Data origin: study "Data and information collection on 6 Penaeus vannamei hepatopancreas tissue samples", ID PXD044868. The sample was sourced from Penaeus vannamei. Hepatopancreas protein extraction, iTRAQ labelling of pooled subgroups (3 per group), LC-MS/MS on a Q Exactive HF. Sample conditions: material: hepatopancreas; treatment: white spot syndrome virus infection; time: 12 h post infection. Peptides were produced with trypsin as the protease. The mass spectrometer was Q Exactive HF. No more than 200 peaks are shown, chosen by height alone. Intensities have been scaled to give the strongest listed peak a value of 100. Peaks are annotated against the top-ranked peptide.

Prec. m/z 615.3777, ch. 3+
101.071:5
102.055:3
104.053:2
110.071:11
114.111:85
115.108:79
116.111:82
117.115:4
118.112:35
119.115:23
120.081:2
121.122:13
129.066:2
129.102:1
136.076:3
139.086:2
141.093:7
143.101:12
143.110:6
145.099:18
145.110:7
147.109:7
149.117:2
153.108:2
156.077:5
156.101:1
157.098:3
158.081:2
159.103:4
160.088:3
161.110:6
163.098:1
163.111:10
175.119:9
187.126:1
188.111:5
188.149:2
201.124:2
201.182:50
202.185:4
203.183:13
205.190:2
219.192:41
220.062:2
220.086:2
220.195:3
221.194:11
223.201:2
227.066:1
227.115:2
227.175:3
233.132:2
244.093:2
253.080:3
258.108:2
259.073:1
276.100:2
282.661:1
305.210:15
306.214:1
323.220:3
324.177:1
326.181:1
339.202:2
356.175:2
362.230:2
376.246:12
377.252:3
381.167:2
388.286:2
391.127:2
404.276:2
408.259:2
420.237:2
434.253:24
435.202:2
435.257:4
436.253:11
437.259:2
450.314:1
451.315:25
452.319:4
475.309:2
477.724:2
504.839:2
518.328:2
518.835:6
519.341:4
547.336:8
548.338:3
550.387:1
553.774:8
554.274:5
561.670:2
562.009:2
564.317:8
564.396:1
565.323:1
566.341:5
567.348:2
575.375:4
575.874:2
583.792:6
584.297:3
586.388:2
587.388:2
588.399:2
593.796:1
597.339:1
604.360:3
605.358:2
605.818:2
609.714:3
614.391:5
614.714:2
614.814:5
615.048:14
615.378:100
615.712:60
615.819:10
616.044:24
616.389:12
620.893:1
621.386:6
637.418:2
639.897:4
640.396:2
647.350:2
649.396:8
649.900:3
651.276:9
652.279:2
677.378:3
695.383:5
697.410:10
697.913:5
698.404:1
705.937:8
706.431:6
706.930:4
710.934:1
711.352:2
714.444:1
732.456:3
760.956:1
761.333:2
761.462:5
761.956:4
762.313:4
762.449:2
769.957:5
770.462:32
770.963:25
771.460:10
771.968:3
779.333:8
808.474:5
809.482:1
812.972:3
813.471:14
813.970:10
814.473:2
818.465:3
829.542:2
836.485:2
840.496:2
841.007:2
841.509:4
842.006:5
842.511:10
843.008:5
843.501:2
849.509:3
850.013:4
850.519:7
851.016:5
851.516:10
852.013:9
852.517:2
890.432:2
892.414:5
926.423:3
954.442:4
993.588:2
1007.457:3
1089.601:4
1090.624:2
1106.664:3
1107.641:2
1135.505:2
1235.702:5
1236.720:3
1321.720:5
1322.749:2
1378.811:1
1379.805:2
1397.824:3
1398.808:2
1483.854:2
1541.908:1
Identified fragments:
451.315: y(1)
566.341: y(2)
695.383: y(3)
808.474: y(4)
620.893: y(5)^2
649.396: y(6)^2
705.937: y(7)^2
434.253: b(1)
547.336: b(2)
604.360: b(3)
518.835: b(4)^2
575.375: b(5)^2
639.897: b(6)^2
697.410: b(7)^2
677.378: y(3)-H2O
615.378: p^3
102.055: immonium E
305.210: cleaved tag
114.111: reporter
115.108: reporter
116.111: reporter
117.115: reporter
118.112: reporter
119.115: reporter
121.122: reporter
306.214: cleaved tag+i
435.257: b(1)+i
452.319: y(1)+i
519.341: b(4)^2+i
548.338: b(2)+i
567.348: y(2)+i
575.874: b(5)^2+i
605.358: b(3)+i
615.712: p^3+i
616.044: p^3+2i
640.396: b(6)^2+i
649.900: y(6)^2+i
697.913: b(7)^2+i
809.482: y(4)+i
Candidate sequences:
#1 [iTRAQ8plex]-EIGK[iTRAQ8plex]LEDK[iTRAQ8plex] (confidence 99%)
Mass error: -3.8 ppm; Matched intensity: 47%; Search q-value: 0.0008